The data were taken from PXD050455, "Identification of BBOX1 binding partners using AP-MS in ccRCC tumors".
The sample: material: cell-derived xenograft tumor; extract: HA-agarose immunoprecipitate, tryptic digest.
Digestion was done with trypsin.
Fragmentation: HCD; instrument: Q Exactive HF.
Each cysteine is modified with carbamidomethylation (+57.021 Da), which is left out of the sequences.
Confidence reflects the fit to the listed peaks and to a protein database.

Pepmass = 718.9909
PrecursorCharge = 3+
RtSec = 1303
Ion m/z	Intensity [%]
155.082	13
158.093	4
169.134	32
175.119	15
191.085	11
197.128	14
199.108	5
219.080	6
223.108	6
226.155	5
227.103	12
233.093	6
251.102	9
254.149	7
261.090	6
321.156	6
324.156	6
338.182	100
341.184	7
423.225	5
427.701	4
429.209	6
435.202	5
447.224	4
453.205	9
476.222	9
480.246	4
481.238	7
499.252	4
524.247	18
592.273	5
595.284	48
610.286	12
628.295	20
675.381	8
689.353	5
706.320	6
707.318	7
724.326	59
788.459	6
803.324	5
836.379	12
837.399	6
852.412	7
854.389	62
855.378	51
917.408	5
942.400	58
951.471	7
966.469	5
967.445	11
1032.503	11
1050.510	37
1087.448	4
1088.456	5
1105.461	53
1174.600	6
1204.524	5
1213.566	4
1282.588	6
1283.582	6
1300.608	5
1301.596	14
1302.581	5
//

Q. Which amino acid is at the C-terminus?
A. R (arginine).

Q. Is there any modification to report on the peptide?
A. None to report.

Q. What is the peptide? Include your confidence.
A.
#1 GPVSGTEPEPVYSMEAADYR 0.99

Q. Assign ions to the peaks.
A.
* 175.119 = y1+
* 338.182 = y2+
* 453.205 = y3+
* 524.247 = y4+
* 595.284 = y5+
* 724.326 = y6+
* 942.400 = y8+
* 1105.461 = y9+
* 1204.524 = y10+
* 1301.596 = y11+
* 155.082 = b2+
* 254.149 = b3+
* 341.184 = b4+
* 499.252 = b6+
* 628.295 = b7+
* 854.389 = b9+
* 1050.510 = b11+
* 1213.566 = b12+
* 1300.608 = b13+
* 158.093 = y1-NH3+
* 321.156 = y2-NH3+
* 435.202 = y3-H2O+
* 706.320 = y6-H2O+
* 1087.448 = y9-H2O+
* 1283.582 = y11-H2O+
* 481.238 = b6-H2O+
* 610.286 = b7-H2O+
* 836.379 = b9-H2O+
* 1032.503 = b11-H2O+
* 1282.588 = b13-H2O+
* 226.155 = a3+
* 169.134 = internal PV-CO
* 191.085 = internal SM-CO
* 197.128 = internal PV
* 199.108 = internal EP-CO
* 219.080 = internal SM
* 223.108 = internal YS-CO
* 227.103 = internal EP
* 233.093 = internal ME-CO
* 251.102 = internal YS
* 261.090 = internal ME
* 324.156 = internal PEP
* 423.225 = internal PEPV
* 447.224 = internal PVYS
* 1088.456 = y9-H2O+ iso1

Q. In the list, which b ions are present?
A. b2, b3, b4, b6, b7, b9, b11, b12 and b13.